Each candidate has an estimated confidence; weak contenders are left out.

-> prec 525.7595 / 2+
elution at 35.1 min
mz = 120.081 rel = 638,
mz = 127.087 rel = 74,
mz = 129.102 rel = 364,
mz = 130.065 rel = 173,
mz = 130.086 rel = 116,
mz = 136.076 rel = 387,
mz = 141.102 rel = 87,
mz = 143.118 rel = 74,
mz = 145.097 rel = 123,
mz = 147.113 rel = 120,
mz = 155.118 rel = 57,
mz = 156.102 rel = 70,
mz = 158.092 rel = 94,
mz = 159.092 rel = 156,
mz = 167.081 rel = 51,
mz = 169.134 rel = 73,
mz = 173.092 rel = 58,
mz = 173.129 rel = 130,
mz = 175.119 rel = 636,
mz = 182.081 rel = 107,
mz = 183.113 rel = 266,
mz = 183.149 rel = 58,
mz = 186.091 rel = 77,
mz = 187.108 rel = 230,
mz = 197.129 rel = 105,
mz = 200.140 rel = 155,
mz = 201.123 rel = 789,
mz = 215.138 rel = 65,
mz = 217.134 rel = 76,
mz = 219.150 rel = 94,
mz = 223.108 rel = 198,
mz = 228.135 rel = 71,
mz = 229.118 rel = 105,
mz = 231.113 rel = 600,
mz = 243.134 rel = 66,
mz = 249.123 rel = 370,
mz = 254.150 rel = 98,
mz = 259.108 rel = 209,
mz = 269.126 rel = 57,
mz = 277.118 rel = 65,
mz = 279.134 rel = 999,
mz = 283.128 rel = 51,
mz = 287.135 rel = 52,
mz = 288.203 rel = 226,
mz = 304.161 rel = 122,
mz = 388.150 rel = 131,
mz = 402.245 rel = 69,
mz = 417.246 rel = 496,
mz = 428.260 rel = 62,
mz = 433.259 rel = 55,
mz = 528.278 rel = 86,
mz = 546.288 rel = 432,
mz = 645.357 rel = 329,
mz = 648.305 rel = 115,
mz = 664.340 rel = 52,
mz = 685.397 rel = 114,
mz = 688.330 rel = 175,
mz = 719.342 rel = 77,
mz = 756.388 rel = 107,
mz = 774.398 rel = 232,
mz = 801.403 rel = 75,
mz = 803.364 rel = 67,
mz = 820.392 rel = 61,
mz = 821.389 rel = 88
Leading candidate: EFEVELER
P(correct): 0.99
Modifications: none
Explained intensity: 34%
Backbone bonds with an ion: 6 of 7
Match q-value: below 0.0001
Precursor neutral mass: 1049.504 Da
Specificity: one end was not made by the enzyme
Peak identities:
ion	m/z
y1	175.119
y2	304.161
y3	417.246
y4	546.288
y5	645.357
y6	774.398
b2	277.118
y1-NH3	158.092
y2-NH3	287.135
y4-H2O	528.278
y6-H2O	756.388
b2-H2O	259.108
b3-H2O	388.150
a2	249.123
imm(F)	120.081

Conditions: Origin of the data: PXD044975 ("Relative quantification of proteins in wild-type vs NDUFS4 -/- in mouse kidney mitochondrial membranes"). Source species: Mus musculus. Experimental condition: material: kidney mitochondrial membranes; genotype: wild type; health: healthy; time: age 4-5 weeks. Digestion enzyme: trypsin. Instrument used: Q Exactive HF. Fragmentation used: HCD.